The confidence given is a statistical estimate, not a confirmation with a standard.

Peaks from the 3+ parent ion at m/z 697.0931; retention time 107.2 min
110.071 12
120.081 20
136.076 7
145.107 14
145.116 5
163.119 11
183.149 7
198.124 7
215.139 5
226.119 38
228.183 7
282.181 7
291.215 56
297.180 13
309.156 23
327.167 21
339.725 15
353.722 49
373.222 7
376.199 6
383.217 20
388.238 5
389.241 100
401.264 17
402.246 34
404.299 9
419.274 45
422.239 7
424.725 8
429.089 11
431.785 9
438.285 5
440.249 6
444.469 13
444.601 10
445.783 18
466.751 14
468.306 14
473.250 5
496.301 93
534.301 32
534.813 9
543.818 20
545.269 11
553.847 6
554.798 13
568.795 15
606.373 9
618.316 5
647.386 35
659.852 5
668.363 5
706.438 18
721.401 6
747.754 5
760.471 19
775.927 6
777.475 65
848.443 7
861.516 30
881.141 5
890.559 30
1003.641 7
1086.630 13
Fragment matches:
110.071	immonium H
198.124	internal PQ-CO
215.139	internal TL
226.119	internal PQ
282.181	internal PLA
291.215	y1
297.180	b4(2+)
309.156	internal PQT-H2O
327.167	internal PQT
353.722	b5(2+)
383.217	b2
389.241	b6(2+)
401.264	y2-H2O
402.246	y2-NH3
419.274	y2
440.249	internal LPQT
445.783	b7(2+)
468.306	a3
496.301	b3
534.301	y3
534.813	y8-H2O(2+)
543.818	y8(2+)
606.373	b10-NH3(2+)
647.386	y4
668.363	internal PQTLLD
706.438	b5
760.471	y5
777.475	b6
861.516	y6
890.559	b7
1003.641	b8
1086.630	y8
Hits:
1. [iTRAQ4plex]-THLPLALLPQTLLDQK[iTRAQ4plex] (0.99)
Theoretical neutral mass: 2088.2550 Da; Observed mass: 2088.257 Da

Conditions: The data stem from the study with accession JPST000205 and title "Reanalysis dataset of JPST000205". The sample comes from Homo sapiens. Sample conditions: strain: HCT116; material: cells; health: colorectal cancer; itraq mix: metastatic clone (116, 117) vs non-metastatic parent clone (114, 115). Proteolytic enzyme: trypsin. Note that the instrument was LTQ Orbitrap Velos.